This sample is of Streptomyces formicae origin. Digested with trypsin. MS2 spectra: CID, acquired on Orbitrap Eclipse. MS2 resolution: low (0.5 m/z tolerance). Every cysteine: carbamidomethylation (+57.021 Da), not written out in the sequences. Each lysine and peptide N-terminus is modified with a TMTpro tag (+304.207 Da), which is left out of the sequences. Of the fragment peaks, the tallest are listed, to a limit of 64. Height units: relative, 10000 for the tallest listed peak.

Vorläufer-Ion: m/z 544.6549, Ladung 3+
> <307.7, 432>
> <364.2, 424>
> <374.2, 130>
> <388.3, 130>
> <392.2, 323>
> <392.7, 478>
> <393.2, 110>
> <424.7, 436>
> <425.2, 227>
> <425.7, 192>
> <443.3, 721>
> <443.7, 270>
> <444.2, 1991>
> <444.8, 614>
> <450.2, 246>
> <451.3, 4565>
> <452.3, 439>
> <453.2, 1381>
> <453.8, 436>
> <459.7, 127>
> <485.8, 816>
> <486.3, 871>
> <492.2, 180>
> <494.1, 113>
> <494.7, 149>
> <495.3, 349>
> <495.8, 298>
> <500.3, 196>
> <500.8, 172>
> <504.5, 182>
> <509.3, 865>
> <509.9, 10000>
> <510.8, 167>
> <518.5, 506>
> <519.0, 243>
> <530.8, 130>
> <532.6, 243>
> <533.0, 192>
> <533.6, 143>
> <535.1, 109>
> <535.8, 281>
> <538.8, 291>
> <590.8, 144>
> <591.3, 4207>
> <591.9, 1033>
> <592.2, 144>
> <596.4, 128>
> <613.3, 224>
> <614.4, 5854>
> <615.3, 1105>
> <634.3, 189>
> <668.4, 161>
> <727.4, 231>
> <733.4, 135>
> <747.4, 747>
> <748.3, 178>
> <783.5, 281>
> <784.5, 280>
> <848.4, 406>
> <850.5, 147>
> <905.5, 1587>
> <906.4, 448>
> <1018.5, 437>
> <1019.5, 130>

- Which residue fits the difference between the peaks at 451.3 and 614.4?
  For a gap of 163.1, the match is tyrosine (Y), with residue mass 163.1.

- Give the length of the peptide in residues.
  A total of 9 residues.

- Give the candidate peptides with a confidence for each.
  - DDVITGLYK: 99%

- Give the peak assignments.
  307.7: y2++
364.2: y3++
392.2: a1
392.7: y4++
424.7: b5++
443.3: y5++
444.2: b6-H2O++
451.3: y1
452.3: y1 13C
453.2: b6++
509.9: b7++
591.3: b8++
614.4: y2
615.3: y2 13C
727.4: y3
747.4: b4
748.3: b4 13C
848.4: b5
905.5: b6
906.4: b6 13C
1018.5: b7
1019.5: b7 13C